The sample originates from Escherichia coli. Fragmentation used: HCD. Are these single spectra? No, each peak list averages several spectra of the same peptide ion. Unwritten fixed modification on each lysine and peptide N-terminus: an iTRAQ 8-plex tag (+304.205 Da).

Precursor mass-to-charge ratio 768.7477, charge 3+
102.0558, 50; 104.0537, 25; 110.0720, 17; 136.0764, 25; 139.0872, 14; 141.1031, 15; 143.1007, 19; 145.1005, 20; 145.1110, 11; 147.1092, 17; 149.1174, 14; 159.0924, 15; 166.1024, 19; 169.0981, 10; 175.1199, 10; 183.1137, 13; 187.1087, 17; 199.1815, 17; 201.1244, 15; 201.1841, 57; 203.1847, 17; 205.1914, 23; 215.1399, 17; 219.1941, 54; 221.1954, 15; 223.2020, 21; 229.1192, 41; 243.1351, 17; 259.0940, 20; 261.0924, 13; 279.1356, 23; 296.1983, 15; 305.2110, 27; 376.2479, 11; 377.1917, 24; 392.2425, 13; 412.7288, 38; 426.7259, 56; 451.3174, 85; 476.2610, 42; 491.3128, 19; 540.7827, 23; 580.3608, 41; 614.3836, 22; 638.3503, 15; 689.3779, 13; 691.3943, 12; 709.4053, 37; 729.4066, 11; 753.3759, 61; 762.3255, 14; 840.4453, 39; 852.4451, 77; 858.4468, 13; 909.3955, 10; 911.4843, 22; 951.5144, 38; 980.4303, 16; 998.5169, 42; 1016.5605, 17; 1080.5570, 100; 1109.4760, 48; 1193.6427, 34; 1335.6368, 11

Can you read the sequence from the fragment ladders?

Precursor m/z = 768.7477, charge = 3+, neutral mass = 2303.221 Da.

y series from the C-terminal end, starting value H2O + H+ (19.018):
y1 451.3174: +432.2996 = K(+304.21)
y2 580.3608: +129.0434 = E
y3 709.4053: +129.0445 = E
y4 840.4453: +131.0400 = M
y5 911.4843: +71.0390 = A
y6 998.5169: +87.0326 = S
The whole peptide (MH+) lies 1305.71 above the last y ion, matching a gap (residues unknown)

In the b series, reading runs from the N-terminus and begins at a proton (1.007):
b1 392.2425: +391.2352 = S with the terminal +304.21
b2 491.3128: +99.0703 = V
b3 638.3503: +147.0375 = M(+15.99)
b4 753.3759: +115.0256 = D
b5 852.4451: +99.0692 = V
b6 951.5144: +99.0693 = V
b7 1080.5570: +129.0426 = E
b8 1193.6427: +113.0857 = L/I

From b 1193.6427, y 998.5169 and the neutral mass: 113.08 = L/I

For the matched peptide, SVM[Oxidation]DVVELISAMEEK, the calculated mass is 2303.221 Da. The steps do not tell L from I, so the letters chosen there are not shown by the ladders.

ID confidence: 99%
Fragment assignments: 1080.5570 [b7]; 451.3174 [y1]; 852.4451 [b5]; 753.3759 [b4]; 102.0558 [Imm-E]; 998.5169 [y6]; 580.3608 [y2]; 840.4453 [y4]; 951.5144 [b6]; 709.4053 [y3]; 1193.6427 [b8]; 305.2110 [whole tag]; 104.0537 [Imm-M]; 911.4843 [y5]; 491.3128 [b2]; 1016.5605 [b7-CH4SO]; 638.3503 [b3]; 689.3779 [b4-CH4SO]; 392.2425 [b1]; 691.3943 [y3-H2O]